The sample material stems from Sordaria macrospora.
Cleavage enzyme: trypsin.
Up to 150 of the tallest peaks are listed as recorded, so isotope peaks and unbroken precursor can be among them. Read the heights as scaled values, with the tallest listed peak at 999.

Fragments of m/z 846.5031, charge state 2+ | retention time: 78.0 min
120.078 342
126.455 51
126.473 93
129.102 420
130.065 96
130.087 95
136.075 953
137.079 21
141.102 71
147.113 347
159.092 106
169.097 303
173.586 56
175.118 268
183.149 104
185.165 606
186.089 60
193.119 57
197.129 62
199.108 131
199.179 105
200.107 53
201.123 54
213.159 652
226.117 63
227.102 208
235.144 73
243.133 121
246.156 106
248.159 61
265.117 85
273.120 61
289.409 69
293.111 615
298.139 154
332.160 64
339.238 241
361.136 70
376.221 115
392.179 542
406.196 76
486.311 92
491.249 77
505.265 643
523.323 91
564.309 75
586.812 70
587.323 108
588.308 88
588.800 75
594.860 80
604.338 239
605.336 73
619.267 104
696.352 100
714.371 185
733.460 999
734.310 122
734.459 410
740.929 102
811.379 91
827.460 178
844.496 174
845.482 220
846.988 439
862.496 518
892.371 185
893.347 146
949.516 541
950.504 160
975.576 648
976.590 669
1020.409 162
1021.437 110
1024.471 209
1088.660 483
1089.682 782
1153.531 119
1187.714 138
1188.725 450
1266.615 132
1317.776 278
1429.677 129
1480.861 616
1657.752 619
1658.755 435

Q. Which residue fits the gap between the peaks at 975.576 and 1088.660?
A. Taking the difference yields 113.084, in agreement with leucine or isoleucine (L/I), residue mass 113.084.

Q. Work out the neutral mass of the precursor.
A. The expression (m/z − 1.00728) × 2 evaluates to 1690.992 Da.

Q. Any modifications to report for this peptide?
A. None.

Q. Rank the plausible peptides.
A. IVYEVLLEPLKFTK
Estimated confidence: near certain, 99%
Lower-ranked matches: none in contention

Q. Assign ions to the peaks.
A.
* 120.078 = imm F
* 129.102 = y1-H2O
* 130.087 = y1-NH3
* 136.075 = imm Y
* 137.079 = imm Y isotope
* 147.113 = y1
* 185.165 = a2
* 213.159 = b2
* 248.159 = y2
* 339.238 = internal PLK
* 376.221 = b3
* 392.179 = internal VYE
* 491.249 = internal VYEV
* 505.265 = b4
* 523.323 = y4
* 604.338 = b5
* 605.336 = b5 isotope
* 733.460 = y6
* 734.459 = y6 isotope
* 844.496 = y7-H2O
* 862.496 = y7
* 975.576 = y8
* 1088.660 = y9
Likely interfering peptide: GDVSTIESGTYYLENVDDMFKR (3+, m/z 847.06): y1 175.118, y5 696.352, y6 811.379, y9 1153.531, y10 1266.615, y11 1429.677